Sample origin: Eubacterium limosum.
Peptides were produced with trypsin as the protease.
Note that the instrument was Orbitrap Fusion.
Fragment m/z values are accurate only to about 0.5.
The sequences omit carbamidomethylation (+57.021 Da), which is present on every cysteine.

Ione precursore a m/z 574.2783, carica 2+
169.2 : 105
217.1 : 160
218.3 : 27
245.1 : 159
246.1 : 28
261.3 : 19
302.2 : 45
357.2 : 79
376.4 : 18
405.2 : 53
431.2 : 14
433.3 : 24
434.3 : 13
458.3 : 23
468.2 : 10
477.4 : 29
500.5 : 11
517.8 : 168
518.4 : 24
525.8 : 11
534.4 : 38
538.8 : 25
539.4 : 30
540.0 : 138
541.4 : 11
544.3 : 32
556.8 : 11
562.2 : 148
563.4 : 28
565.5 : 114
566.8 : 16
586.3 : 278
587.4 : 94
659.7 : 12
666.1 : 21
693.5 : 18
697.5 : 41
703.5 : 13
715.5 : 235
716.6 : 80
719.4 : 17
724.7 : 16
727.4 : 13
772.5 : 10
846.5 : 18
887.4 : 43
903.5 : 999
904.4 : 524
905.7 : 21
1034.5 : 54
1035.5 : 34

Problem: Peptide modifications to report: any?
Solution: Modifications to report: none.

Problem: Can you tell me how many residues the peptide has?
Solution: It has 11 residues.

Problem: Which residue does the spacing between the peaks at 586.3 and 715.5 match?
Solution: Difference 129.2, in line with glutamate (E) (residue mass 129.0).

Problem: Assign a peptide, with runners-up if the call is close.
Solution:
* IMGMEPIDGGK	0.99

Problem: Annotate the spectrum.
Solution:
* 217.1 = a2
* 245.1 = b2
* 302.2 = b3
* 405.2 = a4
* 433.3 = b4
* 517.8 = y10^2+
* 544.3 = b5-H2O
* 562.2 = b5
* 563.4 = b5 isotope
* 565.5 = p-H2O^2+
* 586.3 = y6
* 587.4 = y6 isotope
* 697.5 = y7-H2O
* 715.5 = y7
* 716.6 = y7 isotope
* 887.4 = b8
* 903.5 = y9
* 904.4 = y9 isotope
* 1034.5 = y10
* 1035.5 = y10 isotope

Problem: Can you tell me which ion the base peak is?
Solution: The peak at m/z 903.5 is y9: the last 9 residues (GMEPIDGGK), charge 1+.

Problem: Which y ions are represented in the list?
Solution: y6, y7, y9 and y10.